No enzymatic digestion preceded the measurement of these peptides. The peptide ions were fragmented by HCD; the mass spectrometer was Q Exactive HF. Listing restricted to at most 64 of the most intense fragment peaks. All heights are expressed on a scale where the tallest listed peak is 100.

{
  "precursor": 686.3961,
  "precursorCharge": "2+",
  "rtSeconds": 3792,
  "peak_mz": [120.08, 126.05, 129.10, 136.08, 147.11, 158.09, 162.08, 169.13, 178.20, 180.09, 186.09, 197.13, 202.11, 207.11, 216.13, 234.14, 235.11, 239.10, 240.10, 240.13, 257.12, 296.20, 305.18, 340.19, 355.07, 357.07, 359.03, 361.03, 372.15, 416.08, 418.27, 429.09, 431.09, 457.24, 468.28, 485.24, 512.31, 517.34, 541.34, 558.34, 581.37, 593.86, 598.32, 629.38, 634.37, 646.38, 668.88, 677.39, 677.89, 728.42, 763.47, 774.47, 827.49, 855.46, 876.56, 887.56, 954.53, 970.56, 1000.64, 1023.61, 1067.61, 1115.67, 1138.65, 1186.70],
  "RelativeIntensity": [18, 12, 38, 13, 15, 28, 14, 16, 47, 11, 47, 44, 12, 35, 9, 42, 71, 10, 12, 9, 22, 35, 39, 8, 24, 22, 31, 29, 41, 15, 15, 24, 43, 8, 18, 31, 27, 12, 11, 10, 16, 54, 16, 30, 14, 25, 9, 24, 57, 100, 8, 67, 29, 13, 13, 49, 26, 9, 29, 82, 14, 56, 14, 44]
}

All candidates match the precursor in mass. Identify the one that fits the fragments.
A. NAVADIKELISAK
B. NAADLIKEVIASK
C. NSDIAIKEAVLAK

Option B: NAADLIKEVIASK.

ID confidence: confident
Fragment annotation:
ion	m/z
y1	147.11
y2	234.14
y3	305.18
y4	418.27
y5	517.34
y6	646.38
y7	774.47
y8	887.56
y9	1000.64
y10	1115.67
y10 2+	558.34
y11	1186.70
y11 2+	593.86
y12 2+	629.38
b2	186.09
b3	257.12
b4	372.15
b5	485.24
b6	598.32
b8	855.46
b9	954.53
b10	1067.61
b11	1138.65
y1-H2O	129.10
y2-H2O	216.13
b3-NH3	240.10
a2	158.09
a5	457.24
p-H2O 2+	677.39
p-NH3 2+	677.89